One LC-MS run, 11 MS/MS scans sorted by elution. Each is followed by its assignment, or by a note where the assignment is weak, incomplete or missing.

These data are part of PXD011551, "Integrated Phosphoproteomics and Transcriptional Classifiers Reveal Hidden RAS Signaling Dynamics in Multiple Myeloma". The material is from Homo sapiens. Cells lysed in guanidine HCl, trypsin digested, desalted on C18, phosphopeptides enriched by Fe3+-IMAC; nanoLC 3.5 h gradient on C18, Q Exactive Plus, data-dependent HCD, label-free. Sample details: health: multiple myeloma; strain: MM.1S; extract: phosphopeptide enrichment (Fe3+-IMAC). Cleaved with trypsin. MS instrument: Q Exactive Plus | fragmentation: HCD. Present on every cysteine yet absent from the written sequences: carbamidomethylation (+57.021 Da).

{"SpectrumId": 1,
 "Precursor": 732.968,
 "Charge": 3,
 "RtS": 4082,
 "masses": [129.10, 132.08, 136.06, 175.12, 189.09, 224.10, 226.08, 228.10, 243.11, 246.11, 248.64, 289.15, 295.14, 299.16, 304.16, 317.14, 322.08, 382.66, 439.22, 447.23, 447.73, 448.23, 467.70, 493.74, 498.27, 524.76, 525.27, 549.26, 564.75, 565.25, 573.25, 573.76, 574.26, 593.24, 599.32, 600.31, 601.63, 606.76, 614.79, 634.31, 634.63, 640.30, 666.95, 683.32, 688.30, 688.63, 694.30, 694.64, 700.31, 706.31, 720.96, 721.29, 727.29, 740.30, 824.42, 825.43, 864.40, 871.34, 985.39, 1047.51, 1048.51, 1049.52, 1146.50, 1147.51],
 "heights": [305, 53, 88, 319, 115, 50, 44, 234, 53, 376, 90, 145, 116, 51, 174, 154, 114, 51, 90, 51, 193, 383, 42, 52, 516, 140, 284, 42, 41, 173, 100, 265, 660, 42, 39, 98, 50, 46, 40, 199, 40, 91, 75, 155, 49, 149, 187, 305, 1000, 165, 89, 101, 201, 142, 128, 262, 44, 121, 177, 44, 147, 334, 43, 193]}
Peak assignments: [(175.12, "y1"), (248.64, "b4-H3PO4^2+"), (299.16, "b5-H3PO4^2+"), (304.16, "y2"), (382.66, "b6-H2O^2+"), (493.74, "b9-H3PO4^2+"), (593.24, "y4"), (606.76, "b10^2+"), (614.79, "b11-H3PO4^2+"), (700.31, "parent-H3PO4^3+"), (727.29, "parent-NH3^3+"), (740.30, "y5"), (871.34, "y6"), (985.39, "y7")]
Top candidate: RRNS[Phospho]TSSTNQNMFCEER
Estimated confidence: leaning, 80%
Other possibilities: RRNST[Phospho]SSTNQNMFCEER (doubtful, 10%)
Positional isomers that this scan does not fully resolve.

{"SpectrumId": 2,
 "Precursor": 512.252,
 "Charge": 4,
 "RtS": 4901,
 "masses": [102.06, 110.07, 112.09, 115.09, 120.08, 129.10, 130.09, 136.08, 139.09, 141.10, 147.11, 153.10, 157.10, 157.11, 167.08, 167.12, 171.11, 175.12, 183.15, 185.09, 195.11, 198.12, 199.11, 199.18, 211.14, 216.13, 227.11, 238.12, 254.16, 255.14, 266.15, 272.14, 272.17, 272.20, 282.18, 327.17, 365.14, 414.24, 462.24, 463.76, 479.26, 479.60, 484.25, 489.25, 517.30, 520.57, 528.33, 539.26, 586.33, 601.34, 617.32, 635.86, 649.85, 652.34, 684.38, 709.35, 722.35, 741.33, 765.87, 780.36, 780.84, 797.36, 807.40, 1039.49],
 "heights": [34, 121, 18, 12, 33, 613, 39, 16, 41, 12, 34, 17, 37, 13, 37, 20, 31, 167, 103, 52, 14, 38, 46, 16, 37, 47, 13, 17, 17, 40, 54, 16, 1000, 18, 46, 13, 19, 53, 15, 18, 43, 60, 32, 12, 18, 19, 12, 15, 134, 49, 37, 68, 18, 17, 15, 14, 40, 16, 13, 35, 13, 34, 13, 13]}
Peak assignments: [(110.07, "imm(H)"), (112.09, "imm(R-NH3)"), (157.10, "b3^2+"), (157.11, "y1-H2O"), (167.08, "int. SP-H2O"), (175.12, "y1"), (183.15, "int. PL-CO"), (185.09, "int. SP"), (198.12, "b2-H2O"), (199.11, "b2-NH3"), (211.14, "int. PL"), (216.13, "b2"), (254.16, "y2-H2O"), (255.14, "y2-NH3"), (272.17, "y2"), (282.18, "int. PLA"), (462.24, "b9^2+"), (484.25, "y4"), (617.32, "y12-H3PO4^2+")]
Top candidate: KSPLAMSHASGVKTS[Phospho]PDPR
Estimated confidence: leaning, 70%
Other possibilities: KSPLAMSHASGVKT[Phospho]SPDPR (doubtful, 10%); KSPLAMSHAS[Phospho]GVKTSPDPR (doubtful, 10%)
Positional isomers that this scan does not fully resolve.

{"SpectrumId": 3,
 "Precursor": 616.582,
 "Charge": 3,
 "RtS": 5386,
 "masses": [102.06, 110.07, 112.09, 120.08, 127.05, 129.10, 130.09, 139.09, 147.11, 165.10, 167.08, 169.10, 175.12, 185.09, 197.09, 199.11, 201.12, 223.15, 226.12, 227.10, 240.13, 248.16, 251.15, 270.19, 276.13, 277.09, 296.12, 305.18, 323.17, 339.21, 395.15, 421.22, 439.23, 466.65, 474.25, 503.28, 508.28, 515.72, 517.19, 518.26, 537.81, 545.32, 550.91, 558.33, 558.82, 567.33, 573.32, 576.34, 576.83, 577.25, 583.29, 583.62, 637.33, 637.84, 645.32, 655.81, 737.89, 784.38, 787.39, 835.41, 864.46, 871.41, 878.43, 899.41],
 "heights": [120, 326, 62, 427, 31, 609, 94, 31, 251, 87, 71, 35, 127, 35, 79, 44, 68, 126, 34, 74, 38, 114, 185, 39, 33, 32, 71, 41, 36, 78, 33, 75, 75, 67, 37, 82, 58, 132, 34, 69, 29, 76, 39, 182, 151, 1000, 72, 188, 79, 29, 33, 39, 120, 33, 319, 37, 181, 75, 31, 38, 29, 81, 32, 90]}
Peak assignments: [(102.06, "imm(E)"), (110.07, "imm(H)"), (120.08, "imm(F)"), (129.10, "y1-H2O"), (130.09, "y1-NH3"), (147.11, "y1"), (248.16, "y2"), (466.65, "b9-NH3^2+"), (508.28, "y4"), (637.33, "y5"), (784.38, "y6"), (899.41, "y7")]
Top candidate: SQHSS[Phospho]GNGNDFEM[Oxidation]ITK
Estimated confidence: doubtful, 35%
Other possibilities: SQHS[Phospho]SGNGNDFEM[Oxidation]ITK (doubtful, 30%); S[Phospho]QHSSGNGNDFEM[Oxidation]ITK (doubtful, 25%)
Positional isomers that this scan does not fully resolve.

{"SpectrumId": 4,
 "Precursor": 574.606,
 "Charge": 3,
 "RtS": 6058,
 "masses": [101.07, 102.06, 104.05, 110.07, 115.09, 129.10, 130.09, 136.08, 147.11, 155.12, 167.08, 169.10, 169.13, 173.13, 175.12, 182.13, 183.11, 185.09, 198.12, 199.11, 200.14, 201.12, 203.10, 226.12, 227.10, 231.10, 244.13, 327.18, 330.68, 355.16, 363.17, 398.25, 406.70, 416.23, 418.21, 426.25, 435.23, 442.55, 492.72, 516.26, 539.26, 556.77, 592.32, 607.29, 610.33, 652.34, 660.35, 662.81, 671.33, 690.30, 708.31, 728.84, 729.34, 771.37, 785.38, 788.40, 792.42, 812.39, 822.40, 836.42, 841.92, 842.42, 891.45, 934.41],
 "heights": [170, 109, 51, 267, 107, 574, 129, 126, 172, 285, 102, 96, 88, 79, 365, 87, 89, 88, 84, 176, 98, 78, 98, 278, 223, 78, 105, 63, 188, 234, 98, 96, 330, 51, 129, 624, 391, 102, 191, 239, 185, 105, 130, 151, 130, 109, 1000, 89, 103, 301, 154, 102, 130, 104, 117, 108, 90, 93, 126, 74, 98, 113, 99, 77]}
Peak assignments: [(101.07, "imm(Q)"), (102.06, "imm(E)"), (136.08, "imm(Y)"), (175.12, "y1"), (327.18, "b3-H3PO4"), (330.68, "y5^2+"), (355.16, "int. PEQ"), (418.21, "y3-NH3"), (426.25, "b4-H3PO4"), (435.23, "y3"), (610.33, "b6-H3PO4"), (660.35, "y5"), (690.30, "b6-H2O"), (708.31, "b6"), (771.37, "y6-NH3"), (788.40, "y6"), (836.42, "b8-H3PO4"), (934.41, "b8")]
Top candidate: RTS[Phospho]VPSPEQPQPYR
Estimated confidence: leaning, 75%
Other possibilities: RT[Phospho]SVPSPEQPQPYR (doubtful, 20%)
Positional isomers that this scan does not fully resolve.

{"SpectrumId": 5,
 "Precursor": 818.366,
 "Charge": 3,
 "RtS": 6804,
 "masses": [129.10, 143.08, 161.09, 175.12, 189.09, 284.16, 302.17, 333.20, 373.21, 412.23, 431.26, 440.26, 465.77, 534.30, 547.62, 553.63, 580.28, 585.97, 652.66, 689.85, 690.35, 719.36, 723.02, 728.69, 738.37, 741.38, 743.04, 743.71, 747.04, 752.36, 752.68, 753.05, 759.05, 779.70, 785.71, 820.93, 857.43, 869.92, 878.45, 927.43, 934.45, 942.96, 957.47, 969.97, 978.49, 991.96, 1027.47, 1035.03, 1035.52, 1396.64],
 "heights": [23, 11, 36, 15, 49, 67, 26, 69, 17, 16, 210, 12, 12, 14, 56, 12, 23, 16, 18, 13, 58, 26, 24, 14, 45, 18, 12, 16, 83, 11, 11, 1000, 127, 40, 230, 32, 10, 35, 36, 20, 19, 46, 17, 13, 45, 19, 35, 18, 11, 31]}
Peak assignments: [(161.09, "a2"), (175.12, "y1"), (189.09, "b2"), (284.16, "b3-H2O"), (302.17, "b3"), (333.20, "y6-H3PO4^2+"), (373.21, "b4"), (412.23, "y4-H3PO4"), (431.26, "y8-H3PO4^2+"), (689.85, "y12-H3PO4^2+"), (785.71, "parent-H3PO4^3+"), (869.92, "y15-H3PO4^2+"), (927.43, "y16-H3PO4^2+"), (991.96, "y17-H3PO4^2+"), (1027.47, "y18-H3PO4^2+"), (1396.64, "b13-H3PO4")]
Top candidate: TSLAEDSCLGRHS[Phospho]PVPRPAS[Phospho]R
Estimated confidence: fairly confident, 95%
Explained intensity: 32%

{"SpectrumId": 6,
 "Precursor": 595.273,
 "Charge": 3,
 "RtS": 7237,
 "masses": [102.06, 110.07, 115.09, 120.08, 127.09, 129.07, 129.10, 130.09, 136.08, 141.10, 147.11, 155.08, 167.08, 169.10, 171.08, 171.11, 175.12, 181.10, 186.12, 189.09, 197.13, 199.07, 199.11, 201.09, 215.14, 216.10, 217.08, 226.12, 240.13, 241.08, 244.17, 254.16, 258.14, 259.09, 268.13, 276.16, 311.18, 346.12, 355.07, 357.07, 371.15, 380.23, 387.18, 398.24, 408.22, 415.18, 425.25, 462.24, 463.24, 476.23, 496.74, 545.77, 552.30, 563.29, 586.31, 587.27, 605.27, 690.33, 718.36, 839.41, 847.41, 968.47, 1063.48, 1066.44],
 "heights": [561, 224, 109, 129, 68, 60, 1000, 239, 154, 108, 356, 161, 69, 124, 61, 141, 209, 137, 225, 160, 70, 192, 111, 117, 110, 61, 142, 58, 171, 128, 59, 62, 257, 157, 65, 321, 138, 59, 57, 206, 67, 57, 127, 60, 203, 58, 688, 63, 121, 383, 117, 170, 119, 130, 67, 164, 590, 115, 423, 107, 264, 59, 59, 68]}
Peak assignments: [(102.06, "imm(E)"), (129.10, "y1-H2O"), (130.09, "y1-NH3"), (147.11, "y1"), (226.12, "b2-NH3"), (258.14, "y2-H2O"), (276.16, "y2"), (346.12, "int. SEE"), (387.18, "y3-H2O"), (415.18, "int. PTSE"), (425.25, "b4-H3PO4"), (476.23, "y4"), (587.27, "y5-H2O"), (605.27, "y5"), (718.36, "y6"), (839.41, "b8-H3PO4"), (847.41, "y7"), (968.47, "b9-H3PO4"), (1063.48, "y9"), (1066.44, "b9")]
Top candidate: KNS[Phospho]IPTSEEIEAEEK
Estimated confidence: fairly confident, 90%
Other possibilities: KNSIPT[Phospho]SEEIEAEEK (doubtful, 5%)
Positional isomers that this scan does not fully resolve.
Explained intensity: 53%

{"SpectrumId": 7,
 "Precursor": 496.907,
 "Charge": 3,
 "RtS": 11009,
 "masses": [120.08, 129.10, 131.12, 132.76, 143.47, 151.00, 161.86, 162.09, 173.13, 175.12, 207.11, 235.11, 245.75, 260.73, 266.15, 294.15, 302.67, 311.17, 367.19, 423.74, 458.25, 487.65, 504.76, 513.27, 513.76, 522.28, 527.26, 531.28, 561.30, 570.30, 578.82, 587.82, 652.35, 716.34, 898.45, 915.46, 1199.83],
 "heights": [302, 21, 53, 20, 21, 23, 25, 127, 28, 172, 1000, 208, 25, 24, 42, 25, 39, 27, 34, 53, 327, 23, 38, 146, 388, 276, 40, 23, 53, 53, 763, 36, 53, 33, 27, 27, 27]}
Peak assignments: [(120.08, "imm(F)"), (175.12, "y1"), (207.11, "a2"), (235.11, "b2"), (302.67, "y4^2+"), (367.19, "y5^2+"), (423.74, "y6^2+"), (522.28, "y8-H3PO4^2+"), (578.82, "y9-H3PO4^2+"), (652.35, "y10-H3PO4^2+"), (716.34, "y5-NH3")]
Top candidate: SFLQS[Phospho]LECLRR
Estimated confidence: confident, 99%
Explained intensity: 64%

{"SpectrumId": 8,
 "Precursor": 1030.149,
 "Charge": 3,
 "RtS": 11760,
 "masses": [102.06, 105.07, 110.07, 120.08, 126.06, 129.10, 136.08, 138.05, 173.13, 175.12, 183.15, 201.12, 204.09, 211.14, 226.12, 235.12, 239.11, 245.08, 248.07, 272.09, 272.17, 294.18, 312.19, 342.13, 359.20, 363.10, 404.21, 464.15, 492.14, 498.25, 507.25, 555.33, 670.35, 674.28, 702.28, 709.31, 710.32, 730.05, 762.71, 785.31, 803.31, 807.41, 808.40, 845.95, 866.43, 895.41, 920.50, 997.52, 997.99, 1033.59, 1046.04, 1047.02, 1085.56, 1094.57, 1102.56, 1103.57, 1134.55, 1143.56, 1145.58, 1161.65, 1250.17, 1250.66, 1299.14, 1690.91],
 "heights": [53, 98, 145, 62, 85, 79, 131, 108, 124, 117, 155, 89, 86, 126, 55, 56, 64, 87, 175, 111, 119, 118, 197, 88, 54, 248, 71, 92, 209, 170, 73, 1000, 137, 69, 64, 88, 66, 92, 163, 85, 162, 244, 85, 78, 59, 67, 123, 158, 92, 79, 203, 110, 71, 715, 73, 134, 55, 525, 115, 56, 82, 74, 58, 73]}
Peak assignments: [(102.06, "imm(E)"), (110.07, "imm(H)"), (175.12, "y1"), (183.15, "int. PL-CO"), (211.14, "int. PL"), (235.12, "int. PH"), (245.08, "int. DE"), (248.07, "b2"), (272.17, "y2"), (294.18, "int. PLT-H2O"), (312.19, "int. PLT"), (342.13, "int. DEP"), (359.20, "y3"), (363.10, "b3"), (404.21, "y7^2+"), (464.15, "a4"), (492.14, "b4"), (555.33, "y5"), (670.35, "y6"), (674.28, "a6"), (702.28, "b6"), (785.31, "b7-H2O"), (807.41, "y7"), (845.95, "y15^2+"), (920.50, "y8"), (997.52, "y18-H3PO4^2+"), (1046.04, "y19-H3PO4^2+"), (1094.57, "y20-H3PO4^2+"), (1134.55, "y20-H2O^2+"), (1143.56, "y20^2+"), (1250.17, "y23-H3PO4^2+"), (1299.14, "y23^2+"), (1690.91, "y15")]
Top candidate: SCDEPLTPPPHS[Phospho]PTSMLQLIHDPVSPR
Estimated confidence: fairly confident, 95%
Explained intensity: 66%

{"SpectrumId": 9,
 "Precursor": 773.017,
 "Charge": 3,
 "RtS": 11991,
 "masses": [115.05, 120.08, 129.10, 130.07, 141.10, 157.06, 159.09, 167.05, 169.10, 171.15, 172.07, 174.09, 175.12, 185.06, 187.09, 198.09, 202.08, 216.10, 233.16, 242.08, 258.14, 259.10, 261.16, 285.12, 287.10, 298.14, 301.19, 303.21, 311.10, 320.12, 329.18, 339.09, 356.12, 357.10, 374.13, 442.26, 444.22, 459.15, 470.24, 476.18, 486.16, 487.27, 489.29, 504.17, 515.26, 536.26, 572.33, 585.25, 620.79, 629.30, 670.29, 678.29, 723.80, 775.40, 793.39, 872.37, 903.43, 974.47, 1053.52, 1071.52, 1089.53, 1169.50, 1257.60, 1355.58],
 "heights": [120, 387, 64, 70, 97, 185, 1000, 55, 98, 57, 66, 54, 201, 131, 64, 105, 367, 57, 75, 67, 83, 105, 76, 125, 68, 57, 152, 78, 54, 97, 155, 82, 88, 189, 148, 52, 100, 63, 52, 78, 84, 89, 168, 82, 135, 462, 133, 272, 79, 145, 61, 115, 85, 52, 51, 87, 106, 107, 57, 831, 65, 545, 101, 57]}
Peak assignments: [(120.08, "imm(F)"), (141.10, "int. PA-CO"), (159.09, "imm(W)"), (169.10, "int. PA"), (172.07, "int. NG"), (174.09, "a2"), (175.12, "y1"), (185.06, "b2-NH3"), (198.09, "int. ASG-H2O"), (202.08, "b2"), (216.10, "int. ASG"), (233.16, "int. FL-CO"), (242.08, "b3-NH3"), (258.14, "int. SGL"), (259.10, "b3"), (261.16, "int. FL"), (287.10, "int. NGD"), (298.14, "int. PAE"), (303.21, "y2"), (320.12, "int. GDF"), (329.18, "int. LASG"), (356.12, "b4-H2O"), (357.10, "b4-NH3"), (374.13, "b4"), (444.22, "int. SGLW"), (489.29, "y3"), (504.17, "b5-NH3"), (536.26, "y9-H3PO4^2+"), (572.33, "y4-H3PO4"), (585.25, "y9^2+"), (629.30, "y10-H3PO4^2+"), (678.29, "y10^2+"), (793.39, "y14-H3PO4^2+"), (872.37, "y6"), (903.43, "y7-H3PO4"), (974.47, "y8-H3PO4"), (1071.52, "y9-H3PO4"), (1169.50, "y9"), (1257.60, "y10-H3PO4"), (1355.58, "y10")]
Top candidate: SNGDFLASGLWPAESDT[Phospho]WKR
Estimated confidence: fairly confident, 90%
Other possibilities: SNGDFLASGLWPAES[Phospho]DTWKR (doubtful, 10%)
Positional isomers that this scan does not fully resolve.
Explained intensity: 78%

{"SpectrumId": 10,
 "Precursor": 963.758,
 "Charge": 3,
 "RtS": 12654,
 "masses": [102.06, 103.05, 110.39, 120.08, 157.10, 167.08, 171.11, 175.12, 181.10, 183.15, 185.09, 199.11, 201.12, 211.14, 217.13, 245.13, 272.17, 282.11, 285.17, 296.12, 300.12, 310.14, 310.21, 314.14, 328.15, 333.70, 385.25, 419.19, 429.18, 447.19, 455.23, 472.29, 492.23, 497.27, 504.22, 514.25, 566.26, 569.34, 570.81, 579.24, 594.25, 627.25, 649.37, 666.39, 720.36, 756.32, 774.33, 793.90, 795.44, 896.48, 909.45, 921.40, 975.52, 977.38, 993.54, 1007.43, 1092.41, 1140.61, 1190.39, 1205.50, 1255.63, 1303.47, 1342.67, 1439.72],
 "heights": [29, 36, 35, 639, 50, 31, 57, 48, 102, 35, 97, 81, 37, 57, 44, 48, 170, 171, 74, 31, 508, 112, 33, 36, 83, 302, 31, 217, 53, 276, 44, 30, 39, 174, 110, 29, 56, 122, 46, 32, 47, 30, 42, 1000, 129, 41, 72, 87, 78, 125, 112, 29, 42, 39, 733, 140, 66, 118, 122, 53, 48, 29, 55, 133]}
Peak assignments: [(102.06, "imm(E)"), (120.08, "imm(F)"), (157.10, "int. PS-CO"), (167.08, "int. PS-H2O"), (171.11, "int. PT-CO"), (175.12, "y1"), (181.10, "int. PT-H2O"), (183.15, "int. LP-CO"), (185.09, "int. PS"), (199.11, "int. PT"), (201.12, "int. SL"), (211.14, "int. LP"), (217.13, "int. FP-CO"), (245.13, "int. FP"), (272.17, "y2"), (282.11, "int. PSD-H2O"), (285.17, "y5^2+"), (300.12, "int. PSD"), (310.14, "int. PTE-H2O"), (328.15, "int. PTE"), (333.70, "y6^2+"), (385.25, "y3"), (447.19, "int. FPSD"), (472.29, "y4"), (497.27, "y9^2+"), (569.34, "y5"), (570.81, "y10^2+"), (579.24, "b5"), (649.37, "y6-NH3"), (666.39, "y6"), (720.36, "y13^2+"), (793.90, "y14^2+"), (795.44, "y7"), (896.48, "y8"), (975.52, "y9-H2O"), (977.38, "b9-H3PO4"), (993.54, "y9"), (1092.41, "b10-H3PO4"), (1140.61, "y10"), (1190.39, "b10"), (1205.50, "b11-H3PO4"), (1255.63, "y11"), (1303.47, "b11"), (1342.67, "y12"), (1439.72, "y13")]
Top candidate: TSFDQDS[Phospho]DVDIFPSDFPTEPPSLPR
Estimated confidence: leaning, 75%
Other possibilities: TS[Phospho]FDQDSDVDIFPSDFPTEPPSLPR (doubtful, 15%); T[Phospho]SFDQDSDVDIFPSDFPTEPPSLPR (doubtful, 5%)
Positional isomers that this scan does not fully resolve.

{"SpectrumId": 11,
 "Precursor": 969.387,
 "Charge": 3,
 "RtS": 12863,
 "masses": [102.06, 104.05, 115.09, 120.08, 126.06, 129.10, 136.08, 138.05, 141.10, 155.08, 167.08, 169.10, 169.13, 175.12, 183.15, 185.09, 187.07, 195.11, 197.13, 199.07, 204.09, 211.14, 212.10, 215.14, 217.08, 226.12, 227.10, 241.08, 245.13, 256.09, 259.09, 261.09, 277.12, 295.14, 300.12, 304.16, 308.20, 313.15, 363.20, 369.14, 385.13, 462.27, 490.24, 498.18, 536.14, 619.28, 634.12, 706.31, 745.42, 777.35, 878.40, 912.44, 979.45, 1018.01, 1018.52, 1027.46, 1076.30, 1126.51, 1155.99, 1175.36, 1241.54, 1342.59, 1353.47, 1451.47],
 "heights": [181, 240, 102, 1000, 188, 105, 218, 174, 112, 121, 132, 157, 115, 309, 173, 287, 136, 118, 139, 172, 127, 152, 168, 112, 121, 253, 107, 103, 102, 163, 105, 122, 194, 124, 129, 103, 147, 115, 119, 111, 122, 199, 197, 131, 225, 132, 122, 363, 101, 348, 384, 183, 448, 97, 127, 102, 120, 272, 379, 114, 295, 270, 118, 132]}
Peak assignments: [(102.06, "imm(E)"), (115.09, "a2"), (120.08, "imm(F)"), (175.12, "y1"), (187.07, "int. AD"), (197.13, "int. IT-H2O"), (199.07, "int. TD-H2O"), (215.14, "int. IT"), (217.08, "int. TD"), (227.10, "int. EP"), (277.12, "int. FE"), (304.16, "y2"), (490.24, "y3"), (536.14, "b5-H2O"), (619.28, "y4"), (706.31, "y5"), (777.35, "y6"), (878.40, "y7"), (979.45, "y8"), (1126.51, "y9"), (1175.36, "b10"), (1241.54, "y10"), (1342.59, "y11"), (1451.47, "b12")]
Top candidate: AADS[Phospho]EPES[Phospho]EVFEITDFTTASEWER
Estimated confidence: confident, 99%
Explained intensity: 49%